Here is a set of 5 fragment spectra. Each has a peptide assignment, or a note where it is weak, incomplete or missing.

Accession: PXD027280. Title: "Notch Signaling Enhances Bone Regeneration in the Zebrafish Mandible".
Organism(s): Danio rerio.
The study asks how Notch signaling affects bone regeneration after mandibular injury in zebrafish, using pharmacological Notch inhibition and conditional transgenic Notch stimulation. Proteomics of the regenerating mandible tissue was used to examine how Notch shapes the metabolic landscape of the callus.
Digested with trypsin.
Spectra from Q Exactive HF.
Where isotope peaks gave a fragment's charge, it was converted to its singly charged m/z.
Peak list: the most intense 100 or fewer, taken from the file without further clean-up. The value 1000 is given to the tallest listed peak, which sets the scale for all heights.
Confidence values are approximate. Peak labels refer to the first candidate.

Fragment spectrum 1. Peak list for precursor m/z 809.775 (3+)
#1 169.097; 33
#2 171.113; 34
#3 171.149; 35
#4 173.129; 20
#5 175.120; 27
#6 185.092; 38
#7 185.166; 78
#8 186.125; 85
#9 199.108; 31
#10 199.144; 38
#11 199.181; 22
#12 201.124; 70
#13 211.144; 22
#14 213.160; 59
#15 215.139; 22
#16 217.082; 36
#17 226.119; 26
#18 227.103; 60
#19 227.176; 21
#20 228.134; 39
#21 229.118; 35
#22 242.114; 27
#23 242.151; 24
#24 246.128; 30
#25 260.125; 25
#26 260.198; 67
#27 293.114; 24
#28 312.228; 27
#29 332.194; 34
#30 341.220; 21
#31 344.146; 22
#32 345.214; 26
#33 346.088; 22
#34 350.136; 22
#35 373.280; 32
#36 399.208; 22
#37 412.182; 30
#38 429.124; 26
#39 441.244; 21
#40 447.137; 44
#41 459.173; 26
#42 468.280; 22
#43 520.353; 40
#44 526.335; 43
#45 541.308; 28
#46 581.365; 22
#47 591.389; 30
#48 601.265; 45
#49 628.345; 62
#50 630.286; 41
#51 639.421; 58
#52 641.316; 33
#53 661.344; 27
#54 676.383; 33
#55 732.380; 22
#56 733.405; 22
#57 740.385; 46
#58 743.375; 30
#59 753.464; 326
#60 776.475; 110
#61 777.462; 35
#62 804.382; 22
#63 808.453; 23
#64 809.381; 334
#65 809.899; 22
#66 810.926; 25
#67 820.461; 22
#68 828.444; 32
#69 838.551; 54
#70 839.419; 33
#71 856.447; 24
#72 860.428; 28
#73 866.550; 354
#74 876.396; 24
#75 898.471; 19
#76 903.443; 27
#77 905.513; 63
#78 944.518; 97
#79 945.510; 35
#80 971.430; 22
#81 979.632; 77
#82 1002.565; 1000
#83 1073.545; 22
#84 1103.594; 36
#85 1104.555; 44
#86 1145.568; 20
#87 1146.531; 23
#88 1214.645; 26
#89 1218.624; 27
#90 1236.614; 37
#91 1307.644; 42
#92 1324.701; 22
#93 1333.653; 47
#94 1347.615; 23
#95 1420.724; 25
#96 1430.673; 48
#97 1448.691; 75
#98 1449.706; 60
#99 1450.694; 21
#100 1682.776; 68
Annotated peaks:
  260.20 y2
  373.28 y3
  520.35 y4
  591.39 y5
  776.48 y7
  905.51 y8
  1002.57 y9
  1218.62 y11
  1333.65 y12
  1448.69 y13
  213.16 b2
  526.34 b4
  639.42 b5
  753.46 b6
  866.55 b7
  979.63 b8
  1324.70 b11
  1430.67 y13-H2O
  185.17 a2
  838.55 a7
  171.11 int TP-CO
  199.11 int TP
  199.18 int II-CO
  201.12 int ID-CO
  217.08 int DT
  227.10 int PE
  227.18 int II
  228.13 int IN
  229.12 int ID
  242.15 int QI
  341.22 int INI
  344.15 int IDD
  346.09 int DDD
  412.18 int PEGQ
  447.14 int DDDT
  459.17 int IDDD
  541.31 int K(+57.02)QIN
  630.29 int PEGQAF
  1449.71 y13 13C
Leading candidate: LVK(+57.02)QINIIDDDTPEGQAFLLK
Certainty: weak, 55%
Lower-ranked matches: (+57.02)-LVKQINIIDDDTPEGQAFLLK (very weak, 20%)
These differ only in where the modification sits.

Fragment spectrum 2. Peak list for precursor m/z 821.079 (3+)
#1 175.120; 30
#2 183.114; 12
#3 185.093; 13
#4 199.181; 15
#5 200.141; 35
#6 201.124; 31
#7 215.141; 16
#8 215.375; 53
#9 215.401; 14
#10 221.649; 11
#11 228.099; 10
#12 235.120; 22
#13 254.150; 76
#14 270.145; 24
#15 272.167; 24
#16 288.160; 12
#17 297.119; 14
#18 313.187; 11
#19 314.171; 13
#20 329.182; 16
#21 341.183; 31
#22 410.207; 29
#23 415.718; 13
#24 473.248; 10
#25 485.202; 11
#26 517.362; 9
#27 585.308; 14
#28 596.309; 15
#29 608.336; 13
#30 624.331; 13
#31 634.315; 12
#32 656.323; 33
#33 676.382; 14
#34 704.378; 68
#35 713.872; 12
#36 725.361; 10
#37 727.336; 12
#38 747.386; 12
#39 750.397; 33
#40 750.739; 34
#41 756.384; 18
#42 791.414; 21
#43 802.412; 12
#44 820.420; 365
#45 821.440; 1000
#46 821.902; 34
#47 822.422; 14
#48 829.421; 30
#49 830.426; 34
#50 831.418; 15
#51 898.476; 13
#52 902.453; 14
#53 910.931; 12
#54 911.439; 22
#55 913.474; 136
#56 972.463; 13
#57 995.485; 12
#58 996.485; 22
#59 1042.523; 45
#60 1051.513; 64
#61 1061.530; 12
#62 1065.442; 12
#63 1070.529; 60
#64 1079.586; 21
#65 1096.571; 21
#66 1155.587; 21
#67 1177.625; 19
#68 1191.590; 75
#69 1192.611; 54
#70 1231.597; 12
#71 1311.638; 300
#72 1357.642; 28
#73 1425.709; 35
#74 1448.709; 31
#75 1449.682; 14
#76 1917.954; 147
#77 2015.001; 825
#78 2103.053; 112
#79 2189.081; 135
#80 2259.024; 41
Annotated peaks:
  175.12 y1
  829.42 y9
  1070.53 y12
  1311.64 y15
  656.32 y15^2
  1448.71 y16
  1917.95 y21
  2015.00 y22
  1051.51 y23^2
  2189.08 y24
  1042.52 y23-H2O^2
  254.15 b3-H2O
  341.18 b4-H2O
  183.11 int SL-H2O
  185.09 int SP
  201.12 int SL
  235.12 int HP
  270.15 int PTA
  288.16 int SLS
  830.43 y9 13C
Leading candidate: ASLSSPPTASLHPGSPGSPSSPGTGAR picked at isotope +1
Certainty: strong, 90%

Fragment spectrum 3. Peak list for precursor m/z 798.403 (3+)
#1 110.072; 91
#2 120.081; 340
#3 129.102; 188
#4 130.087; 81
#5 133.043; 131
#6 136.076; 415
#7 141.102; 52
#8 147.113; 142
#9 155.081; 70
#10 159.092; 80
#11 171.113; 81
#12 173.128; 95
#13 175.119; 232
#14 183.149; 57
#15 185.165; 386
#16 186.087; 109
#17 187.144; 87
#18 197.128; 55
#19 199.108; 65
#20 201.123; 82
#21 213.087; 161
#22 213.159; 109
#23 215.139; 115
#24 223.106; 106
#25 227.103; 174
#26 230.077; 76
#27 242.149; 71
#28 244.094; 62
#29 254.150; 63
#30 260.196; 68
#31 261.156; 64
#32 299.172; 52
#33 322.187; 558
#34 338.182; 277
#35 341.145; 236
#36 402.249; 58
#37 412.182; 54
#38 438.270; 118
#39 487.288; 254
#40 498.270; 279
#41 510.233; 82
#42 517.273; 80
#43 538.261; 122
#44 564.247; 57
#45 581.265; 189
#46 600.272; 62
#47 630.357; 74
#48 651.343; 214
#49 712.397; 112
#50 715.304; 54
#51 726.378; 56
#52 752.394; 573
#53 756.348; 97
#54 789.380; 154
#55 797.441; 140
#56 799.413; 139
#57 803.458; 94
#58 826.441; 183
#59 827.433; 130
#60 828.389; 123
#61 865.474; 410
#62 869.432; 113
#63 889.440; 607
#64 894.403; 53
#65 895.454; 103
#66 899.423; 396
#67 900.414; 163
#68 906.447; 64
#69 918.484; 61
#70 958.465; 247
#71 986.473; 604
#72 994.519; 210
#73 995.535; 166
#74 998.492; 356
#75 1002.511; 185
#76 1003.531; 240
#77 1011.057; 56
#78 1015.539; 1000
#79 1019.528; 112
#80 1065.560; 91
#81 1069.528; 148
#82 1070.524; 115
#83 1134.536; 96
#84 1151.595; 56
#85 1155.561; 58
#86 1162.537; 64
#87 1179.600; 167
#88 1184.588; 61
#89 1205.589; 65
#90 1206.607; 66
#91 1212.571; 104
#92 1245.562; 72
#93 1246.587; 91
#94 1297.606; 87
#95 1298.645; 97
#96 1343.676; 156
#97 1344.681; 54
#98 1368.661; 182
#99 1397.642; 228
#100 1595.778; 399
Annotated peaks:
  175.12 y1
  322.19 y2
  538.26 y4
  651.34 y5
  752.39 y6
  865.47 y7
  994.52 y8
  1065.56 y9
  1179.60 y10
  213.16 b2
  712.40 b6
  826.44 b7
  986.47 b8
  1212.57 b10
  1397.64 b12
  185.17 a2
  341.15 int PEN
  412.18 int PENA
  120.08 imm F
  133.04 imm C(cam)
Leading candidate: VIDRIDNC(+57.02)PENAEITLTDFR picked at isotope +2
Certainty: strong, 90%

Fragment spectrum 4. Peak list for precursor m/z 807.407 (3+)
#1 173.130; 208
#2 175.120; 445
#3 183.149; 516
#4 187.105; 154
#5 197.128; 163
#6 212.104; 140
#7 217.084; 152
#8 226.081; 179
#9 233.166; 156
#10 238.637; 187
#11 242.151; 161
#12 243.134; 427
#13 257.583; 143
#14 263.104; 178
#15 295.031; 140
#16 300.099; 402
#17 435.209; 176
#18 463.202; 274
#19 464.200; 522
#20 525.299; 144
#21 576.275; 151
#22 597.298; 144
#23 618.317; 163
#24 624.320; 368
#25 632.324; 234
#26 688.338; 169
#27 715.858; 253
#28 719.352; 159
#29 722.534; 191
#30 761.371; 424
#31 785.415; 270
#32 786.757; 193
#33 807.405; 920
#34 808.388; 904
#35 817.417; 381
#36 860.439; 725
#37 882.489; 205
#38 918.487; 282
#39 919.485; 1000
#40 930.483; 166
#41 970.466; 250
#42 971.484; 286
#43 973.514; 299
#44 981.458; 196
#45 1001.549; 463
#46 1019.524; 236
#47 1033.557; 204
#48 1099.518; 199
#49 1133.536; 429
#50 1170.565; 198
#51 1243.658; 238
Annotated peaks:
  632.32 y6
  761.37 y7
  860.44 y8
  973.51 y9
  212.10 b2
  970.47 b9
  1133.54 b10
Leading candidate: NPNVNFVQGYIEALVEAGLEDK picked at isotope +1
Certainty: strong, 85%

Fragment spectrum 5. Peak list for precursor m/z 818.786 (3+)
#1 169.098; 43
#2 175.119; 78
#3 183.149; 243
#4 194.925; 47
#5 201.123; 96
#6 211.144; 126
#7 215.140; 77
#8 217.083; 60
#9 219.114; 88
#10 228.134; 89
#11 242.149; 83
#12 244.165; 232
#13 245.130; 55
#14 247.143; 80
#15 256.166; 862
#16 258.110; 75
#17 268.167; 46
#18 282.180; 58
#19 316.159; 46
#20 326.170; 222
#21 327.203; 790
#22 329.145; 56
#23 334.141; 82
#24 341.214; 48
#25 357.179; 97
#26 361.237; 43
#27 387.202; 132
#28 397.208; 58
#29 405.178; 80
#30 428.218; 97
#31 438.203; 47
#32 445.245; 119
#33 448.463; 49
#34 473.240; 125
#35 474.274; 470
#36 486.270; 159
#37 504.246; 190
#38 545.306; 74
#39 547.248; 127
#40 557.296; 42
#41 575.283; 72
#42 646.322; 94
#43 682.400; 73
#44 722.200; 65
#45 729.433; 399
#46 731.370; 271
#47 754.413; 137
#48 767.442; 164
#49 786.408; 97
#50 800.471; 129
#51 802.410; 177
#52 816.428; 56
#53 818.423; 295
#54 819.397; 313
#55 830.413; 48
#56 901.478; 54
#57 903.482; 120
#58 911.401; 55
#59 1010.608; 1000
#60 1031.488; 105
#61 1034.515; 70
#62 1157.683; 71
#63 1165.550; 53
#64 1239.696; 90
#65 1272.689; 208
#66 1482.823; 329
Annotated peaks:
  244.17 y2
  729.43 y7
  800.47 y8
  1010.61 y10
  1157.68 y11
  1272.69 y12
  1482.82 y14
  256.17 b2
  327.20 b3
  474.27 b4
  545.31 b5
  731.37 b7
  802.41 b8
  901.48 b9
  169.10 int AP
  183.15 int PI-CO
  211.14 int PI
  219.11 int AF
  242.15 int AAV
  245.13 int FP
  258.11 int ADA
  268.17 int VAP
  282.18 int API
  326.17 int PID
  329.15 int ADAA
  334.14 int FAD
  357.18 int DAAV
  387.20 int APAF
  397.21 int APID
  405.18 int AFAD
  473.24 int PIDF
  486.27 int PAFAV
Leading candidate: (+43.01)-IVAFADAAVAPIDFPIAPAFAVPK
Certainty: strong, 90%